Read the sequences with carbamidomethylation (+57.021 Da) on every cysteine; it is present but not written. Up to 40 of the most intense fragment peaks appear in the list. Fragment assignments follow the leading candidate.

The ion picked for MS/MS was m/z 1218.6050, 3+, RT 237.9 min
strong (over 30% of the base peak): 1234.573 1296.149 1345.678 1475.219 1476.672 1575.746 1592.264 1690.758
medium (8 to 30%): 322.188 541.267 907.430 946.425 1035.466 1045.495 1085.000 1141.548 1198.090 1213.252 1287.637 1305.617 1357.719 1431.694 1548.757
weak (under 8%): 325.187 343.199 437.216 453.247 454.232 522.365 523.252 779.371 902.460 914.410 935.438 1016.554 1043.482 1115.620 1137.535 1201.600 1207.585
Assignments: y2 +FR (322.188); y3 +D (437.216); y6 +NLD (779.371); y7 +Q (907.430); y9 +TE (1137.535); y10 +P (1234.573); y11 +A (1305.617); y13 +GN (1476.672); y14 +V (1575.746); y15 +D (1690.758); y16 2+ +H (914.410); y19 2+ +AGN (1035.466); y20 2+ +V (1085.000); y21 2+ +I (1141.548); y22 2+ +L (1198.090); y24 2+ +PV (1296.149); y25 2+ +V (1345.678); y27 2+ +GD (1431.694); y28 2+ +S (1475.219); y29 2+ +F (1548.757); y30 2+ +S (1592.264); b3 +QTL (343.199); y24-NH3 2+ (1287.637); b3-H2O (325.187); b4-H2O (453.247); b4-NH3 (454.232); b5-NH3 (541.267); b9-H2O (946.425); b10-H2O (1045.495); b24-H2O 2+ (1201.600); int. PVLIV (522.365)
Candidates:
1. QTLQSFSGDVPVLIVAGNHDVGNAPTEQNLDDFR: 0.99
Molecular formula: C158H245N45O55 | Monoisotopic mass: 3652.7758 Da | Precursor mass error: +4.8 ppm | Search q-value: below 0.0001 | Precursor neutral mass: 3652.793 Da | Order not shown by the fragments: Q1-L3, G8-D9, P11-V12, A16-N18, G22-N23, T26-E27, N29-D31, F33-R34

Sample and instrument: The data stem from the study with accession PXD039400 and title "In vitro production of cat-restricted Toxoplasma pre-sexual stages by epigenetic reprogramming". Species in the dataset: Homo sapiens and Toxoplasma gondii RH. Experimental condition: strain: RH AP2XII-1 mAID / AP2XI-2 mAID; material: infected human foreskin fibroblast cells; genotype: AP2XII-1 and AP2XI-2 conditional double knockdown (auxin-inducible degron); treatment: indole-3-acetic acid (AP2 depletion); time: 48 h; medium: DMEM with 10% fetal bovine serum. The proteins had been digested by trypsin. Spectra from Q Exactive HF.